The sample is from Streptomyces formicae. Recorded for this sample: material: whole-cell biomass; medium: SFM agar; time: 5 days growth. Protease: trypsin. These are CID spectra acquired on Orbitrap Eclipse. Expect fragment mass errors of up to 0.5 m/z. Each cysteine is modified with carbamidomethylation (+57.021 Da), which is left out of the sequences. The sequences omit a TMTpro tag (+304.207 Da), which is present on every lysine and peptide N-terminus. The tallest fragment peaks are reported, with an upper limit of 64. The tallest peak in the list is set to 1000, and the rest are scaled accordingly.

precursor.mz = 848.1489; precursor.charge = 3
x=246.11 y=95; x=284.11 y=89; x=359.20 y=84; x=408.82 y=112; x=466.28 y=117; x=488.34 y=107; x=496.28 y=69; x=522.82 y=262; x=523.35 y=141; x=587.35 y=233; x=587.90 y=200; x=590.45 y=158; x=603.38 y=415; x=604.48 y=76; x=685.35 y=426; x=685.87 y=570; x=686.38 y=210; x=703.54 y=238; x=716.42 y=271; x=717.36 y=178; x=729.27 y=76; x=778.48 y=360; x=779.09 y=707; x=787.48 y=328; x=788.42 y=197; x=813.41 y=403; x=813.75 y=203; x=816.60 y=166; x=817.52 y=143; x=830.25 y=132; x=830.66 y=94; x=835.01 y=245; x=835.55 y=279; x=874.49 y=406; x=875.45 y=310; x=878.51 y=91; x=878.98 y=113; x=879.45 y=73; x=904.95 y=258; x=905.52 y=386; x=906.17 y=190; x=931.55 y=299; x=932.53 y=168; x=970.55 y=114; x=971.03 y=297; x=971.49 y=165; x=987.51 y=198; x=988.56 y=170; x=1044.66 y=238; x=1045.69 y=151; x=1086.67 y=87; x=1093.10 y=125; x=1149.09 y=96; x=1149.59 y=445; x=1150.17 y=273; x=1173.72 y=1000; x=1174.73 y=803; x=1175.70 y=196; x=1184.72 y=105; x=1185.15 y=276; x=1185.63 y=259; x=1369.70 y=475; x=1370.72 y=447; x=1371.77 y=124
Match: TLALLDLEPADVLSALDEIAR
How sure: 99%
Other contenders: n/a
Modifications: only the fixed ones; Chemical formula: C107[13C]7H193N25[15N]2O37; Monoisotopic mass: 2541.4226 Da; Precursor error: +0.9 ppm; Source protein: Serine phosphatase RsbU, regulator of sigma subunit (KY5_5192, A0A291QEI0); Observed mass: 2541.425 Da; Stretches of unproven order: T1-A3, P9-D11
What each peak is:
ion	m/z
y2	246.11
y3	359.20
y4	488.34
b3	590.45
y5	603.38
y5 isotope	604.48
y13 2+	685.35
b4	703.54
y6	716.42
b11 2+	729.27
b12 2+	778.48
y7	787.48
y7 isotope	788.42
b5	816.60
b13 2+	835.01
y8	874.49
b14 2+	878.98
b6	931.55
b6 isotope	932.53
b16 2+ or y9-NH3	970.55
y9	987.51
b7	1044.66
b7 isotope	1045.69
y10	1086.67
b18 2+	1093.10
b19 2+	1149.59
b8	1173.72
b8 isotope	1174.73
b20 2+	1185.15
y13	1369.70
y13 isotope	1370.72